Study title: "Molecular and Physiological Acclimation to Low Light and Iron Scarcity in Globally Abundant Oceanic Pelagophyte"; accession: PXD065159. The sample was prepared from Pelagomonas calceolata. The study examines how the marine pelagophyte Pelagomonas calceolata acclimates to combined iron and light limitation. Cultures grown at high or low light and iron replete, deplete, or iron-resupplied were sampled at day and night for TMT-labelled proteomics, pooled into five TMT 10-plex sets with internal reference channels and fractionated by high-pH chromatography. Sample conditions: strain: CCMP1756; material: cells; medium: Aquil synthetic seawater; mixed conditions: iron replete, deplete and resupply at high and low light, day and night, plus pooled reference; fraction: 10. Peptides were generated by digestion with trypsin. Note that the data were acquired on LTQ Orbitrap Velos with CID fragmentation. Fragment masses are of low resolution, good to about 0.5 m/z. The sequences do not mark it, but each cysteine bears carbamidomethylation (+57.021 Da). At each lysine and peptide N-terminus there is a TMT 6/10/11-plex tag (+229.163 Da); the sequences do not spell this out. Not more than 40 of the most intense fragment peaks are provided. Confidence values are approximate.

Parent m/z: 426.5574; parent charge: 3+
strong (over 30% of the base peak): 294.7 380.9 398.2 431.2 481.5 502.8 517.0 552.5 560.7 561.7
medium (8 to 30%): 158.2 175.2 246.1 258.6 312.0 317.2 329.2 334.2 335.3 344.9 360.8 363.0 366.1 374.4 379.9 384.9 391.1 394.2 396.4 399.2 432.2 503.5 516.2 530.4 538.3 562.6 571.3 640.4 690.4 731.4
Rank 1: SRDCVGGAAR
Conf.: firm
Could also be: none close
Elemental formula: C47[13C]4H89N18[15N]O17S
Calculated monoisotopic mass: 1276.6509 Da
Error: -0.4 ppm
Intensity explained: 46%
Bond coverage: 6 of 9
From protein: Thioredoxin domain-containing protein (PECAL_6P18010, A0A8J2X4E4)
Protein positions: 166-175
Taxon: Pelagomonas calceolata
Stretches of unproven order: S1-D3, G7-A8
Fragment assignments:
175.2 y(1)
246.1 y(2)
374.4 y(4)
431.2 y(5)
530.4 y(6)
690.4 y(7)
294.7 b(3)^2
517.0 b(8)^2
552.5 b(9)^2
158.2 y(1)-17
571.3 b(3)-17
731.4 b(4)-17
317.2 y(3) or b(1)
481.5 y(9)^2 or b(7)^2
432.2 y(5)+i